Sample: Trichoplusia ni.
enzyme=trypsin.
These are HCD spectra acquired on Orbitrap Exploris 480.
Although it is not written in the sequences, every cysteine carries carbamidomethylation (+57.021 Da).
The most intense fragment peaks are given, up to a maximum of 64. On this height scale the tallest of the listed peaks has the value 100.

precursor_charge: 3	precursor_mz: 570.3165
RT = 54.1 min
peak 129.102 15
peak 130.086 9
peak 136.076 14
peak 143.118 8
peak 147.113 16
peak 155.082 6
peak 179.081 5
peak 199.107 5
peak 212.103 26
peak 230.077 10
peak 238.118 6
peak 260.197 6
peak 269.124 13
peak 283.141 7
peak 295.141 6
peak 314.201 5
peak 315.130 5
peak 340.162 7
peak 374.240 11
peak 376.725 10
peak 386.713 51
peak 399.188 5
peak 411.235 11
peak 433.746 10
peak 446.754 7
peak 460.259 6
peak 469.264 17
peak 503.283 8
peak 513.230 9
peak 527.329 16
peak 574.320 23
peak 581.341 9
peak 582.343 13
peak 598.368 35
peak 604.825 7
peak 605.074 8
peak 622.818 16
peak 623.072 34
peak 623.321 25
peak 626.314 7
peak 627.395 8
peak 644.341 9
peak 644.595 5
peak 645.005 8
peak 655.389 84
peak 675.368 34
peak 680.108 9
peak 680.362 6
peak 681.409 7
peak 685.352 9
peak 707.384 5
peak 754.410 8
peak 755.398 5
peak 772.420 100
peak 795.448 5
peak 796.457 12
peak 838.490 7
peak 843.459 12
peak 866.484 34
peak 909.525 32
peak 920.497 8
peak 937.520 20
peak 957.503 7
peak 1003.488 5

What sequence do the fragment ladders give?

Charge 3+ and m/z 570.3165 put the neutral mass of the precursor at 1707.928 Da.

y ions, from the C-terminus, starting at water plus a proton (19.018):
y1 147.113: +128.095 = K
y2 260.197: +113.084 = L/I
y3 374.240: +114.043 = N
y4 503.283: +129.043 = E
y5 574.320: +71.037 = A
y6 675.368: +101.048 = T
y7 772.420: +97.052 = P
y8 843.459: +71.039 = A
y9 957.503: +114.044 = N
Last y -> MH+ (whole peptide): 751.43 = a stretch that the mass alone does not identify

b series, read from the N-terminus, beginning at a proton (1.007):
b ion 527.329: +526.322 = a stretch that the mass alone does not identify
b ion 598.368: +71.039 = A
b ion 655.389: +57.021 = G
b ion 866.484: +211.095 = a gap, perhaps N + P
b ion 937.520: +71.036 = A

Given the precursor mass, the b ion at 655.389 and the y ion at 957.503 break bonds that are 97.05 apart: P

These singly charged ions give only part of the sequence: [526.322 Da]AGPNAPTAENLK. Read L as L or I.

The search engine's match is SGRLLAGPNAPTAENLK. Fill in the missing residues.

526.322 Da is SGRLL, whose residues add up to 526.323.
Total: 1707.927 Da calculated, 1707.928 Da from the precursor.

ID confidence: high
Labelled peaks: 129.102 [y1-H2O] | 130.086 [y1-NH3] | 147.113 [y1] | 155.082 [int GP] | 199.107 [int PT] | 212.103 [int PN] | 260.197 [y2] | 269.124 [int GPN] | 283.141 [int PNA] | 315.130 [int AEN] | 340.162 [int AGPN] | 374.240 [y3] | 376.725 [b8(2+)] | 386.713 [y7(2+)] | 399.188 [int PTAE] | 433.746 [b9(2+)] | 460.259 [b10-H2O(2+)] | 469.264 [b10(2+)] | 503.283 [y4] | 513.230 [int PTAEN] | 527.329 [b5] | 574.320 [y5] | 581.341 [b6-NH3] | 598.368 [b6] | 626.314 [int PTAENL] | 627.395 [a7] | 655.389 [b7] | 675.368 [y6] | 754.410 [y7-H2O] | 755.398 [y7-NH3] | 772.420 [y7] | 838.490 [a9] | 843.459 [y8] | 866.484 [b9] | 909.525 [a10] | 920.497 [b10-NH3] | 937.520 [b10] | 957.503 [y9]